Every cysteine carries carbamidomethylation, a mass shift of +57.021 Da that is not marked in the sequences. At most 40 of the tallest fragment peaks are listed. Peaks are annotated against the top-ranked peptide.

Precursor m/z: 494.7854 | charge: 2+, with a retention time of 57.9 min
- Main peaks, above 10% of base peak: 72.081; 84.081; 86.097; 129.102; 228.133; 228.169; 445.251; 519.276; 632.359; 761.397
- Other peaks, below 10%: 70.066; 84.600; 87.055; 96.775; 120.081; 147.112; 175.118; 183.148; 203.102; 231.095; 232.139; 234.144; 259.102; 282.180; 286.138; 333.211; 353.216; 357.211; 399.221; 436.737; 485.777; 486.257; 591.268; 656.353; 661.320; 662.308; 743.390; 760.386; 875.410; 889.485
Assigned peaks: -
Best match: unidentified
Observed mass: 987.556 Da

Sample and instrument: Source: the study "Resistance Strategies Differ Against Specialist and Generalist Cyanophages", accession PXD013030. Sample conditions: organism: Synechococcus; treatment: cyanophage infection. Proteins were cut into peptides with trypsin. Fragment spectra were generated by HCD and measured on Q Exactive.